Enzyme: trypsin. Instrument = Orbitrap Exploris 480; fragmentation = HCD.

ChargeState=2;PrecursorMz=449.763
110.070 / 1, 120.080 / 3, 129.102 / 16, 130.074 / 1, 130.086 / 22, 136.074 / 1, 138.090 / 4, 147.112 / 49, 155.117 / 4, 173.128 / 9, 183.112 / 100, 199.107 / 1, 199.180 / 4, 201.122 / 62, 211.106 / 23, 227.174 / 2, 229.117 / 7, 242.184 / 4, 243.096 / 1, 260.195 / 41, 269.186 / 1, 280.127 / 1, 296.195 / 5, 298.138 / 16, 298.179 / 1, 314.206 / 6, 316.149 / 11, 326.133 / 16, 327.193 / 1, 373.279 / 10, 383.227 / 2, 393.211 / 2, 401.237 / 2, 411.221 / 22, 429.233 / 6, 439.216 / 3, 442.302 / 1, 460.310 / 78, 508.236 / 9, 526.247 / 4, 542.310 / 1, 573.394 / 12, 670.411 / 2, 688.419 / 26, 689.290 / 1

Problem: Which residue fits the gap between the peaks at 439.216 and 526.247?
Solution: The interval measures 87.031 and matches serine (S), residue mass 87.032.

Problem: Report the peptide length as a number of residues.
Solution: It contains 8 residues.

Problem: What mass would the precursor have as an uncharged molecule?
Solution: 897.511 Da [(m/z − 1.00728) × 2].

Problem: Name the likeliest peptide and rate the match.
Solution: (pyro)-QVDISLIK
Posterior probability: 99%

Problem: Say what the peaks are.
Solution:
147.112 y1
260.195 y2
373.279 y3
460.310 y4
573.394 y5
688.419 y6
211.106 b2
326.133 b3
439.216 b4
526.247 b5
129.102 y1-H2O
130.086 y1-NH3
242.184 y2-H2O
442.302 y4-H2O
670.411 y6-H2O
508.236 b5-H2O
183.112 a2
298.138 a3
411.221 a4
173.128 internal IS-CO
199.180 internal LI-CO
201.122 internal IS
227.174 internal LI
229.117 internal DI
296.195 internal ISL-H2O
314.206 internal ISL
316.149 internal DIS
429.233 internal DISL